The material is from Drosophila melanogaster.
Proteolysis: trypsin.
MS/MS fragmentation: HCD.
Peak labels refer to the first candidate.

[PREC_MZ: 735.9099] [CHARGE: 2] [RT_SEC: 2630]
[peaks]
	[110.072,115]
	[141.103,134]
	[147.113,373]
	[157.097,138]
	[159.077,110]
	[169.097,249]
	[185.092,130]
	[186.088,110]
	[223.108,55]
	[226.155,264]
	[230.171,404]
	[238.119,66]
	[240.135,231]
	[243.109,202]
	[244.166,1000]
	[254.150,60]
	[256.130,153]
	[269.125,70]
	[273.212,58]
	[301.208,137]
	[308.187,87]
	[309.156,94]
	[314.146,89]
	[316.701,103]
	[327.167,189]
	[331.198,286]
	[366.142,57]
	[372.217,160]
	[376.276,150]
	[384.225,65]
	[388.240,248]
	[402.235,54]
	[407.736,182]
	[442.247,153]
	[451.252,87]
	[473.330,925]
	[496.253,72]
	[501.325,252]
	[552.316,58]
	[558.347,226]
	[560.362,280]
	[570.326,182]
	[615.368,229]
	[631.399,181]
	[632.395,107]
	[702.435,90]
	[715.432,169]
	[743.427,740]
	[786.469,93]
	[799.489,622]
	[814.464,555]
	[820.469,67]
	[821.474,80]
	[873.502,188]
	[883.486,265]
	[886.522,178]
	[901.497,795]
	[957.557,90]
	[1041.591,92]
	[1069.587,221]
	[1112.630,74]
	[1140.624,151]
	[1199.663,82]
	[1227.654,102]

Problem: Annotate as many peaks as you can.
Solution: 376.28 is y1 +K[TMT6plex]; 473.33 is y2 +P; 560.36 is y3 +S; 631.40 is y4 +A; 702.44 is y5 +A; 799.49 is y6 +P; 886.52 is y7 +S; 957.56 is y8 +A; 1199.66 is y11 +GGQ; 159.08 is b2 +AS; 254.15 is b3-H2O; 496.25 is b6-H2O; 244.17 is a3; 238.12 is internal ASP-H2O; 240.14 is internal PAA; 243.11 is internal GGQ; 256.13 is internal ASP; 314.15 is internal GGQA; 327.17 is internal ASPA; 230.17 is tag ion

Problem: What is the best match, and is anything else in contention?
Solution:
1. ASIGGQASPAASPK[TMT6plex] 0.99

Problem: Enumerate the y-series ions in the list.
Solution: y1, y2, y3, y4, y5, y6, y7, y8 and y11.

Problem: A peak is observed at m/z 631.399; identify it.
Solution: m/z: 631.399 | Ion: y4 | Description: the last 4 residues (ASPK), charge 1+